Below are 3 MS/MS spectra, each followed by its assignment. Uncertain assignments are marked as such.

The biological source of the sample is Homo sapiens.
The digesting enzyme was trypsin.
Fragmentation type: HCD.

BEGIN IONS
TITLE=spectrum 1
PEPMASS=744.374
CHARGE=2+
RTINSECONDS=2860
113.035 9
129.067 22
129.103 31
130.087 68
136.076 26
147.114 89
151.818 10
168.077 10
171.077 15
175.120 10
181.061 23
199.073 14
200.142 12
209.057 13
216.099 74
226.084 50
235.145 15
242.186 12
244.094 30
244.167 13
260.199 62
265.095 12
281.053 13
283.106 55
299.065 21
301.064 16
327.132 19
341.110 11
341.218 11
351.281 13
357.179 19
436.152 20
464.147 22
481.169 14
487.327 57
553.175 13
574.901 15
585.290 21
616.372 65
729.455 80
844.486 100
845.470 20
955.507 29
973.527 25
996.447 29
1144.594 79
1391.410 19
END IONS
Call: TNQGNQ(+0.98)DLENLIK
Conf.: high
Not ruled out: TNQGN(+0.98)QDLENLIK (very low)
These differ only in where the modification sits.
Share of listed intensity explained: 59%; Bonds covered: 9 of 12; Protein's organism: Homo sapiens; Precursor neutral mass: 1486.733 Da
Fragment ions for the first candidate:
| m/z | ion |
|---|---|
| 844.486 | y(7) |
| 147.114 | y(1) |
| 729.455 | y(6) |
| 1144.594 | y(10) |
| 216.099 | b(2) |
| 130.087 | y(1)-NH3 |
| 616.372 | y(5) |
| 260.199 | y(2) |
| 487.327 | y(4) |
| 129.103 | y(1)-H2O |
| 244.094 | int. NQ(+0.98) |
| 973.527 | y(8) |
| 327.132 | b(3)-NH3 |
| 357.179 | int. LEN |
| 199.073 | b(2)-NH3 |
| 242.186 | y(2)-H2O |

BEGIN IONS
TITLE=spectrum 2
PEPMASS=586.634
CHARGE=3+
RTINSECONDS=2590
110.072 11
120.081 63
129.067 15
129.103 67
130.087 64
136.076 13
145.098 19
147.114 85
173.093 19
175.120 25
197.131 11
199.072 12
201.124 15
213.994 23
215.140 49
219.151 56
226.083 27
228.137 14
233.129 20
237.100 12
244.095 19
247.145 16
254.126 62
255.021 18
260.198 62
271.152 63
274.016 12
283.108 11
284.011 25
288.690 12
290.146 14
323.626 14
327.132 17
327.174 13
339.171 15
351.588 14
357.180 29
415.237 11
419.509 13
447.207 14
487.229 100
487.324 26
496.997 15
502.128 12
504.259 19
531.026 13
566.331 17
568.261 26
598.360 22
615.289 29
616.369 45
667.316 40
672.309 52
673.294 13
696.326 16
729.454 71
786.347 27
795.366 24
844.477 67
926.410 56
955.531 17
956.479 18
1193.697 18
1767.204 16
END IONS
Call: NRTN(+0.98)QGNQDLENLIK
Conf.: high
Share of listed intensity explained: 49%; Bonds covered: 11 of 14; Protein's organism: Homo sapiens; Precursor neutral mass: 1756.880 Da
Fragment ions:
| m/z | ion |
|---|---|
| 487.229 | b(4) |
| 147.114 | y(1) |
| 729.454 | y(6) |
| 129.103 | y(1)-H2O |
| 844.477 | y(7) |
| 130.087 | y(1)-NH3 |
| 271.152 | b(2) |
| 260.198 | y(2) |
| 254.126 | b(2)-NH3 |
| 672.309 | b(6) |
| 616.369 | y(5) |
| 357.180 | int. QDL |
| 615.289 | b(5) |
| 786.347 | b(7) |
| 487.324 | y(4) |
| 598.360 | y(5)-H2O |
| 244.095 | int. N(+0.98)Q |
| 228.137 | int. NL |

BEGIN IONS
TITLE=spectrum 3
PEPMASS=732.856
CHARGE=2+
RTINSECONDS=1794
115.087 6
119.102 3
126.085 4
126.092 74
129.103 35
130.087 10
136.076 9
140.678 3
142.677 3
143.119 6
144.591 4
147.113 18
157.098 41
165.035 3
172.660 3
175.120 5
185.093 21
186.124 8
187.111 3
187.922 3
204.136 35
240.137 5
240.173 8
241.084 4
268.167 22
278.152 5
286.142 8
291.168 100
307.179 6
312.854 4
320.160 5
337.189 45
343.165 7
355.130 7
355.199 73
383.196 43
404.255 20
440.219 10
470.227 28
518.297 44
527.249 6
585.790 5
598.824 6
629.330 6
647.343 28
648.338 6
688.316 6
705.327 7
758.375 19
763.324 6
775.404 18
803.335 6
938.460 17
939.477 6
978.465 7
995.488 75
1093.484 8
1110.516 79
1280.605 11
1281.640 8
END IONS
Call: (+42.01)-SPKDGYQENISGK
Conf.: moderate
Not ruled out: SPK(+42.01)DGYQENISGK (very low)
These differ only in where the modification sits.
Protein's organism: Homo sapiens; Precursor neutral mass: 1463.697 Da
Fragment ions for the first candidate:
| m/z | ion |
|---|---|
| 291.168 | y(3) |
| 1110.516 | y(10) |
| 995.488 | y(9) |
| 355.199 | b(3) |
| 337.189 | b(3)-H2O |
| 518.297 | y(5) |
| 204.136 | y(2) |
| 129.103 | y(1)-H2O |
| 647.343 | y(6) |
| 470.227 | b(4) |
| 404.255 | y(4) |
| 758.375 | y(7)-NH3 |
| 775.404 | y(7) |
| 147.113 | y(1) |
| 938.460 | y(8) |
| 130.087 | y(1)-NH3 |
| 136.076 | imm. Y |
| 186.124 | y(2)-H2O |
| 1093.484 | y(10)-NH3 |
| 978.465 | y(9)-NH3 |
| 527.249 | b(5) |
| 629.330 | y(6)-H2O |
| 187.111 | y(2)-NH3 |